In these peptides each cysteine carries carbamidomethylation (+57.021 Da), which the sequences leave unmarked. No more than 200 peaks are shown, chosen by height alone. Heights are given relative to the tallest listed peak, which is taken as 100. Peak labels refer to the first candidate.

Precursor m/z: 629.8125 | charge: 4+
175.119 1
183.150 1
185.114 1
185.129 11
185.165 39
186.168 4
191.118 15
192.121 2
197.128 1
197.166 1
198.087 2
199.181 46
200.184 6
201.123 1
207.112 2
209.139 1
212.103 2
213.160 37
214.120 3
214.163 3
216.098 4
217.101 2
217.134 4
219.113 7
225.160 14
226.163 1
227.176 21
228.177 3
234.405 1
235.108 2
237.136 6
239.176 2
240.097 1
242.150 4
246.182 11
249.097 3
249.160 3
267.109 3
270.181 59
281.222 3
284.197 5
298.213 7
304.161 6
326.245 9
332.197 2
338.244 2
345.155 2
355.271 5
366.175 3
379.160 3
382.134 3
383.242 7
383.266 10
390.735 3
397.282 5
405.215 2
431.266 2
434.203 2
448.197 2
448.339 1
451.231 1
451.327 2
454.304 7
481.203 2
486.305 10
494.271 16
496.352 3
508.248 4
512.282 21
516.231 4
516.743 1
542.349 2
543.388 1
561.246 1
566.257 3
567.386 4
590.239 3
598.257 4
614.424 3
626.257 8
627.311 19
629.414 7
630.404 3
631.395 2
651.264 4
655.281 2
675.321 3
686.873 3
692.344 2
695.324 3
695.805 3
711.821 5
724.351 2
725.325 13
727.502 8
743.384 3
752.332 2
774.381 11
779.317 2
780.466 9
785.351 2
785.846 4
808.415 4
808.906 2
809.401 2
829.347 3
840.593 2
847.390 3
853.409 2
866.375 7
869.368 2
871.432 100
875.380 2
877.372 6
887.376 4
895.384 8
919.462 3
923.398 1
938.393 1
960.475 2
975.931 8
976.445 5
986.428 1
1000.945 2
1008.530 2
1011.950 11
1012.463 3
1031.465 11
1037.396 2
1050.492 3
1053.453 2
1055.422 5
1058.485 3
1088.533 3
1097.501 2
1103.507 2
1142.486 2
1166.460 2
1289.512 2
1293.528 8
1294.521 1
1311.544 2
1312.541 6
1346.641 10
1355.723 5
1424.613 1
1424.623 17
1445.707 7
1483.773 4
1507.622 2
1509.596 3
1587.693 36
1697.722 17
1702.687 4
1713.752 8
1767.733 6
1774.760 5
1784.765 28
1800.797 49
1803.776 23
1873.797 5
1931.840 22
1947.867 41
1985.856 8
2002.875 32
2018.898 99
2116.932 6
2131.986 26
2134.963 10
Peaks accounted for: none
Best match: no reliable match

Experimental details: The specimen is from Danio rerio. Recorded for this sample: material: regenerating mandible tissue. Digestion of the proteins employed trypsin. MS used: Q Exactive HF. Processing: isotope clusters collapsed and converted to charge 1; other peaks left as measured.